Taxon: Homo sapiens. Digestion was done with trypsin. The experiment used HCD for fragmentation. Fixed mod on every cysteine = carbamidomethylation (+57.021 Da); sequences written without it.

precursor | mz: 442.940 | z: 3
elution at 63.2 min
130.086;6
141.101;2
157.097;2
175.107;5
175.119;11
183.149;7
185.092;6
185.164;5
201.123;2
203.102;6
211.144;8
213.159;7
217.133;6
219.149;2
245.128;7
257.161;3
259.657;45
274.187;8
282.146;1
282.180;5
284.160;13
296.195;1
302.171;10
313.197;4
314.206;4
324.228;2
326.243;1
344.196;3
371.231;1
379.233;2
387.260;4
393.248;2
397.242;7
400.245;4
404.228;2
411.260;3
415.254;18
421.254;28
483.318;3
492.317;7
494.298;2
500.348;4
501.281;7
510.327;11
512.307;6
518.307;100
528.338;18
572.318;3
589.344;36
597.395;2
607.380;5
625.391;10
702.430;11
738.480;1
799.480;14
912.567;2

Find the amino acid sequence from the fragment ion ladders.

Neutral precursor mass: 1325.798 Da, from m/z 442.940 at charge 3+.

y ladder, starting at 19.018 for water plus a proton, read from the C-terminus:
y1 175.119: +156.101 = R
y2 274.187: +99.068 = V
y3 421.254: +147.067 = F
y4 518.307: +97.053 = P
y5 589.344: +71.037 = A
y6 702.430: +113.086 = L/I
y7 799.480: +97.050 = P
y8 912.567: +113.087 = L/I
The whole peptide (MH+) lies 414.24 above the last y ion, matching an unresolved gap

The b series goes from the N-terminus, and its starting value is a proton (1.007):
b2 203.102: +202.095 = perhaps A + M, or T + T (order unknown)
b3 302.171: +99.069 = V
b4 415.254: +113.083 = L/I
b5 528.338: +113.084 = L/I
b6 625.391: +97.053 = P
b7 738.480: +113.089 = L/I

Result: <202.095>VLLPLAPFVR, incomplete where a mass is shown. Read L as L or I.

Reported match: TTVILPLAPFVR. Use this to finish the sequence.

The gap of 202.095 is TT, calculated 202.095.
The whole peptide comes to 1325.807 Da, against 1325.798 measured.

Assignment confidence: very strong
Peak assignments:
- 175.12: y(1)
- 274.19: y(2)
- 421.25: y(3)
- 518.31: y(4)
- 259.66: y(4)^2
- 589.34: y(5)
- 702.43: y(6)
- 799.48: y(7)
- 400.25: y(7)^2
- 912.57: y(8)
- 203.10: b(2)
- 302.17: b(3)
- 415.25: b(4)
- 528.34: b(5)
- 625.39: b(6)
- 738.48: b(7)
- 257.16: y(2)-NH3
- 404.23: y(3)-NH3
- 501.28: y(4)-NH3
- 572.32: y(5)-NH3
- 185.09: b(2)-H2O
- 284.16: b(3)-H2O
- 397.24: b(4)-H2O
- 510.33: b(5)-H2O
- 607.38: b(6)-H2O
- 175.11: a(2)
- 387.26: a(4)
- 597.40: a(6)
- 183.15: LP-CO internal
- 185.16: VI-CO internal
- 201.12: TV internal
- 211.14: LP internal
- 213.16: VI internal
- 217.13: PF-CO internal
- 245.13: PF internal
- 282.18: PLA internal
- 296.20: TVI-H2O internal
- 314.21: TVI internal
- 324.23: ILP internal
- 326.24: VIL internal
- 344.20: PFV internal
- 379.23: PLAP internal